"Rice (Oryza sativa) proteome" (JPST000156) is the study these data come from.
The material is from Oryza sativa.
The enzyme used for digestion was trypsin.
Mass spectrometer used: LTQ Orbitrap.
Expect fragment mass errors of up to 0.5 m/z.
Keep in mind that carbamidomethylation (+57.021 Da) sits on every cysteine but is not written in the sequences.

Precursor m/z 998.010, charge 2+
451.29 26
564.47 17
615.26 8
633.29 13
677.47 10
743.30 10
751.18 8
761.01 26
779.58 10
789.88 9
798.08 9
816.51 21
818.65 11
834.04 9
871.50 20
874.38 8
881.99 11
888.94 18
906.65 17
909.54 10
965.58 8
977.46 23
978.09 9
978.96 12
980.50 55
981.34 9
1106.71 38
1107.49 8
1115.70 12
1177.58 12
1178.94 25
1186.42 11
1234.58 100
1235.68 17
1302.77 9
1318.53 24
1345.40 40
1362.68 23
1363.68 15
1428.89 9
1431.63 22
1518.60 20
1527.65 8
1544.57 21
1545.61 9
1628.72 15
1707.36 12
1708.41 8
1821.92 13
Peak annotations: 451.29 y3, 564.47 y4, 615.26 b6-18, 633.29 b6, 677.47 y5, 743.30 b7-18, 871.50 b9-18, 906.65 y7, 977.46 y8, 1106.71 y9, 1177.58 y10, 1186.42 b12-17, 1234.58 y11, 1235.68 y11 isotope, 1318.53 b13, 1362.68 y12, 1363.68 y12 isotope, 1431.63 b14, 1518.60 y14, 1527.65 b15-17, 1544.57 b15, 1545.61 b15 isotope
First choice: LTDFGVQGAEANDILYLR
Certainty: 99%
Formula: C89H139N23O29
Matched intensity: 54%
Stretches of unproven order: L1-F4, G5-V6, N12-D13, Y16-R18